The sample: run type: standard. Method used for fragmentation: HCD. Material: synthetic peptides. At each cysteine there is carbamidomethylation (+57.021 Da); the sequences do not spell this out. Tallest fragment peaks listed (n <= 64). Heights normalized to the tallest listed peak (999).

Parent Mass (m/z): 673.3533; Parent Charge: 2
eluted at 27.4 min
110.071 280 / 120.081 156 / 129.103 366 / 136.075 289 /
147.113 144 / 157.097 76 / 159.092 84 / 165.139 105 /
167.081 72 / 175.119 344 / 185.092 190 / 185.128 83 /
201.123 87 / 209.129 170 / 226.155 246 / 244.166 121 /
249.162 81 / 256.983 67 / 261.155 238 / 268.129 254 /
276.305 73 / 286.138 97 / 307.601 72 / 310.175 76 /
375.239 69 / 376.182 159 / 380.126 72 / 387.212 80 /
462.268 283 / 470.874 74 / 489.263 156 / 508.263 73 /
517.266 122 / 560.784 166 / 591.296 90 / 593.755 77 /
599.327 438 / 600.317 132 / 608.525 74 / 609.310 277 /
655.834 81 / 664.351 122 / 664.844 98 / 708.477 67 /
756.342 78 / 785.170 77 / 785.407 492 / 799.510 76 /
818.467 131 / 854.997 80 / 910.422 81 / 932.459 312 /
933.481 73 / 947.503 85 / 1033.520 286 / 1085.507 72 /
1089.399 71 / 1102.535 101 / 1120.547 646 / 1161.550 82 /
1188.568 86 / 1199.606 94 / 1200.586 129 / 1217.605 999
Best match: KPSTFWHSISR (99%)
Chemical formula: C62H92N18O16
Calculated mass: 1344.6939 Da
Cleavages seen: 8 of 10
Measured neutral mass: 1344.692 Da
Residues whose order the peaks leave open: T4-F5, I9-S10
Peak identities: {"imm H": 110.071, "imm F": 120.081, "int PS-CO": 157.097, "imm W": 159.092, "int PS-H2O": 167.081, "y1": 175.119, "int PS": 185.092, "int SI": 201.123, "b2-NH3": 209.129, "b2": 226.155, "int PST-H2O": 268.129, "int PST": 286.138, "y3": 375.239, "y4": 462.268, "y8-H2O^2": 508.263, "y8^2": 517.266, "y9^2": 560.784, "y5": 599.327, "y10^2": 609.310, "prec-H2O^2": 664.351, "prec-NH3^2": 664.844, "int PSTFWH": 756.342, "y6": 785.407, "y8": 1033.520, "y9-H2O": 1102.535, "y9": 1120.547, "y10-H2O": 1199.606, "y10-NH3": 1200.586, "y10": 1217.605}